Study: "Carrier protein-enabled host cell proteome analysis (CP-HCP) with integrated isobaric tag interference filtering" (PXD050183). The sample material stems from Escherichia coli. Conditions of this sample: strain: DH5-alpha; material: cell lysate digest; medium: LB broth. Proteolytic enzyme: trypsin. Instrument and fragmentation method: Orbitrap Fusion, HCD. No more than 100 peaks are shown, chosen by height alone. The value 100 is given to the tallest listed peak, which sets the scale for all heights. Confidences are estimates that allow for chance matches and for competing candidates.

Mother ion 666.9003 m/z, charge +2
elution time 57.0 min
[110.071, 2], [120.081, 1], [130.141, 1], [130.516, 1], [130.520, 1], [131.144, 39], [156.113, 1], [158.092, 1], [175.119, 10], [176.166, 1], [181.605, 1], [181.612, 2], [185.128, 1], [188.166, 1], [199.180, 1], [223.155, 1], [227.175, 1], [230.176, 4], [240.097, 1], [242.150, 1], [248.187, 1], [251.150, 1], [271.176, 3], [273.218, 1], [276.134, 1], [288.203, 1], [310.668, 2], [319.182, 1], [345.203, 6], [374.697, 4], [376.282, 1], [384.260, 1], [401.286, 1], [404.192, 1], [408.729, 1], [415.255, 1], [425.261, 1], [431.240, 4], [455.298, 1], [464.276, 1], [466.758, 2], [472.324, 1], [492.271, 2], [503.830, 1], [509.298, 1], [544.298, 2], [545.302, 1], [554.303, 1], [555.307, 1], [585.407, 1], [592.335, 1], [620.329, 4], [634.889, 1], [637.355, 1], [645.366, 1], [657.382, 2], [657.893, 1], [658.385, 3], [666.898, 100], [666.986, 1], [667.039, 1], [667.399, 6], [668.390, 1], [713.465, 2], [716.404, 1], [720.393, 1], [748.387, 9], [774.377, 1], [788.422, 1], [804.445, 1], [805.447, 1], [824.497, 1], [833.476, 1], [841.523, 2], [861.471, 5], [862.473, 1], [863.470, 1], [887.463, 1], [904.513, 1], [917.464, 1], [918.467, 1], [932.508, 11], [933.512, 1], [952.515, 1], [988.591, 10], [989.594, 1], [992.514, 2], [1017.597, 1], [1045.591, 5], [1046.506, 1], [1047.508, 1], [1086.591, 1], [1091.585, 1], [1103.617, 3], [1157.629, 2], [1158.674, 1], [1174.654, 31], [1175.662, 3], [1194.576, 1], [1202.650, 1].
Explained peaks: 666.898 [precursor^2], 131.144 [reporter], 932.508 [b6], 988.591 [y8], 175.119 [y1], 748.387 [b4], 345.203 [b1], 667.399 [precursor^2 iso1], 1045.591 [b7], 861.471 [b5], 620.329 [b3], 658.385 [precursor-17^2], 271.176 [y2-17], 492.271 [b2], 841.523 [y7], 713.465 [y6], 120.081 [Imm-F], 472.324 [y4], 288.203 [y2], 657.893 [precursor-18^2], 158.092 [y1-17], 720.393 [a4], 464.276 [a2], 130.141 [reporter], 1158.674 [b8], 989.594 [y8 iso1], 585.407 [y5], 384.260 [y3-17], 242.150 [internal QL], 401.286 [y3], 833.476 [a5], 904.513 [a6], 199.180 [internal LI-28], 592.335 [a3], 1017.597 [a7], 933.512 [b6 iso1], 404.192 [internal FQQ], 227.175 [internal LI], 455.298 [y4-17], 862.473 [b5 iso1], 185.128 [internal LA], 824.497 [y7-17], 276.134 [internal FQ]
What it could be:
1) [+229.1629]-DFQQLALIR | near certain, 99%
Elemental formula: C58[13C]4H102N15[15N]O16; Monoisotopic mass: 1331.7764 Da; Error: +7.2 ppm; Share of listed intensity explained: 72%; Protein: Pantothenate synthetase (panC, Q8X930); Residues: 152-160; Organism: Escherichia coli